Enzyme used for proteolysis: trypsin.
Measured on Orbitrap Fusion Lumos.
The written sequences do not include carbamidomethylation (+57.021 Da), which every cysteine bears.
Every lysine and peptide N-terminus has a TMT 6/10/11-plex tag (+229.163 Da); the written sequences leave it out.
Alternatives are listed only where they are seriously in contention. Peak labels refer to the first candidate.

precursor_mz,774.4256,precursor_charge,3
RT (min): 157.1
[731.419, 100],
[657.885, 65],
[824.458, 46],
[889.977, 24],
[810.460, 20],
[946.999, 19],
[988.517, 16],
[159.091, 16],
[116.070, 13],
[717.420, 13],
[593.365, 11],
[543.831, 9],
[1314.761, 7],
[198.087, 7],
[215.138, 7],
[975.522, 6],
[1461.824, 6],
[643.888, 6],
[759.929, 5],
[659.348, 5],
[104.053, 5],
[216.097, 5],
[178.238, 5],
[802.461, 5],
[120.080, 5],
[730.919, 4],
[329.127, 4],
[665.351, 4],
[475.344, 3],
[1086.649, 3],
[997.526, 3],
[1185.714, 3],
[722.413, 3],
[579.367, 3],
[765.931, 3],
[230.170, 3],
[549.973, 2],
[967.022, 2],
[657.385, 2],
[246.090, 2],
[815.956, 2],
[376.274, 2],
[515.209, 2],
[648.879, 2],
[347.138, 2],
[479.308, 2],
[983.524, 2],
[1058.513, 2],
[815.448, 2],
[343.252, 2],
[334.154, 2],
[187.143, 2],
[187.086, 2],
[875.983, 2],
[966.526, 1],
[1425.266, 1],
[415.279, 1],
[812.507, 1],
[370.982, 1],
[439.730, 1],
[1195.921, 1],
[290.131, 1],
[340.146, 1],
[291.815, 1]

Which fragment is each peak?
116.070 y1 +P
215.138 y2 +V
343.252 b1 +L
415.279 b3 2+ +KE
479.308 b4 2+ +Q
1086.649 b5 +E
543.831 b5 2+
1185.714 b6 +V
593.365 b6 2+
1314.761 b7 +E
657.885 b7 2+
1461.824 b8 +F
731.419 b8 2+
824.458 b9 2+ +W
889.977 b10 2+ +M
946.999 b11 2+ +N
997.526 b12 2+ +T
648.879 b7-H2O 2+
722.413 b8-H2O 2+
815.448 b9-H2O 2+
988.517 b12-H2O 2+
198.087 internal-NT-H2O
216.097 internal-NT
246.090 internal-MN
329.127 internal-MNT-H2O
334.154 internal-FW
347.138 internal-MNT
104.053 imm. M
120.080 imm. F
159.091 imm. W
230.170 tag ion
815.956 b9-H2O 2+ M+1

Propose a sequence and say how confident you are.
LKEQEVEFWMNTIVP (99%)

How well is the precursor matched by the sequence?
theoretical_mz=774.4254; error=+0.3 ppm.

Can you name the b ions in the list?
b1, b3, b4, b5, b6, b7, b8, b9, b10, b11 and b12.